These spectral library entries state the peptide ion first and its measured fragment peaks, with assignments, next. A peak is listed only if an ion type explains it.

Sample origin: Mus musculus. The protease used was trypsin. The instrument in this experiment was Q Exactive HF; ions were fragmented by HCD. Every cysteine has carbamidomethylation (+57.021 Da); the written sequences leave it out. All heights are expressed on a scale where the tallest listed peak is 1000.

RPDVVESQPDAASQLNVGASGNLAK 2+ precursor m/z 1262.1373
mz:129.102 ab:167 = y1-H2O
mz:147.113 ab:161 = y1
mz:218.148 ab:226 = y2
mz:254.160 ab:595 = b2
mz:369.187 ab:677 = b3
mz:468.255 ab:215 = b4
mz:502.297 ab:252 = y5
mz:589.327 ab:269 = y6
mz:696.369 ab:222 = b6
mz:717.383 ab:769 = y8
mz:816.444 ab:230 = y9
mz:911.460 ab:1000 = b8
mz:930.500 ab:418 = y10
mz:1123.547 ab:861 = b10
mz:1480.694 ab:208 = b14
mz:1593.764 ab:185 = b15
mz:1612.830 ab:179 = y17
mz:1707.851 ab:233 = b16
mz:1806.898 ab:217 = b17
P(correct): 99%

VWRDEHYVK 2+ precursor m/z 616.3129
mz:129.102 ab:526 = y1-H2O
mz:130.086 ab:270 = y1-NH3
mz:136.075 ab:1000 = imm(Y)
mz:147.112 ab:512 = y1
mz:246.180 ab:283 = y2
mz:267.108 ab:35 = EH internal
mz:409.242 ab:89 = y3
mz:412.196 ab:568 = b6(2+)
mz:493.726 ab:270 = b7(2+)
mz:543.260 ab:40 = b8(2+)
mz:557.278 ab:162 = b4
mz:658.326 ab:81 = a5
mz:686.324 ab:220 = b5
mz:795.385 ab:111 = a6
mz:806.360 ab:34 = b6-NH3
mz:823.382 ab:806 = b6
mz:958.452 ab:233 = a7
mz:986.453 ab:171 = b7
mz:1085.513 ab:34 = b8
P(correct): 99%